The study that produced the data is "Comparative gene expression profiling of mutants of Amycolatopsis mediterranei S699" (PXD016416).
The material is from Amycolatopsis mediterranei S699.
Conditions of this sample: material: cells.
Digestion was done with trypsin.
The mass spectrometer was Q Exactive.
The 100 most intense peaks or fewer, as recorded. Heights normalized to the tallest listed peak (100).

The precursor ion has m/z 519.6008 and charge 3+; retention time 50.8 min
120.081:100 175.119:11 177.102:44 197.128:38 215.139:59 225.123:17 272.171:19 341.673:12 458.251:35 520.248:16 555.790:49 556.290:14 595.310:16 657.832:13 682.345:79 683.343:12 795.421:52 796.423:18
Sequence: ELGFTDVISHWPR (prob. 0.99)
Modified residues: none
Calculated monoisotopic mass: 1555.7783 Da
Precursor mass error: +1.4 ppm
Matched intensity: 84%
Backbone bonds with an ion: 8 of 12
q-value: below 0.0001
Protein's organism: Amycolatopsis mediterranei
Measured neutral mass: 1555.781 Da
Order not fixed by the main ion series: E1-L2, G3-F4, T5-V7
Marked peaks: immonium F at 120.081, y5 at 682.345, a2 at 215.139, y6 at 795.421, y9(2+) at 555.790, y3 at 458.251, y2 at 272.171, y6 M+1 at 796.423, b2-H2O at 225.123, y4 at 595.310, y9(2+) M+1 at 556.290, y11(2+) at 657.832, y5(2+) at 341.673, y5 M+1 at 683.343, y1 at 175.119